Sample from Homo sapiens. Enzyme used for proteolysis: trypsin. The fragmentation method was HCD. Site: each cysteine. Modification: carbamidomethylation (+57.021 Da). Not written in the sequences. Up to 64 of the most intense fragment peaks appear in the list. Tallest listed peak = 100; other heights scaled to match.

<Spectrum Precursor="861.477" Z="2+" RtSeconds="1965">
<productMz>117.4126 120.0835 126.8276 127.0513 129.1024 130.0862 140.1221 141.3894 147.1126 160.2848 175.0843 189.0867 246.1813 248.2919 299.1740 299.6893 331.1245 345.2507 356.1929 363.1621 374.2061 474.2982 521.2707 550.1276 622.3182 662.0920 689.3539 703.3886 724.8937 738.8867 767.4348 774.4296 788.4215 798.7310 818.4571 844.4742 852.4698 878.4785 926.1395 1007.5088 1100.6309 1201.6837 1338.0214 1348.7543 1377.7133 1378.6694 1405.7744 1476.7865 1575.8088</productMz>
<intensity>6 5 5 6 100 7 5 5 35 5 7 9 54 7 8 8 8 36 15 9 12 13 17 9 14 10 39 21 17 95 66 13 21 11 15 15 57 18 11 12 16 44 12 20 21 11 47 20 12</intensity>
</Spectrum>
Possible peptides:
* STKGFTQKEQLEVVK (confidence 99%)
Formula: C76H128N20O25
Monoisotopic mass: 1720.9359 Da
Cleavages seen: 11 of 14
Residues whose order the peaks leave open: S1-T2, Q7-K8, Q10-L11
Peak labels:
F immonium: 120.0835
y(1)-H2O: 129.1024
y(1)-NH3: 130.0862
y(1): 147.1126
b(2): 189.0867
y(2): 246.1813
b(3)-H2O: 299.1740
y(3): 345.2507
b(4)-H2O: 356.1929
b(4): 374.2061
y(4): 474.2982
b(5): 521.2707
b(6): 622.3182
b(12)²⁺: 689.3539
y(12)²⁺: 703.3886
b(13)²⁺: 738.8867
y(13)²⁺: 767.4348
b(14)²⁺: 788.4215
y(7): 844.4742
prec-H2O²⁺: 852.4698
b(8): 878.4785
b(9): 1007.5088
y(9): 1100.6309
y(10): 1201.6837
y(11): 1348.7543
b(12): 1377.7133
y(12): 1405.7744
b(13): 1476.7865
b(14): 1575.8088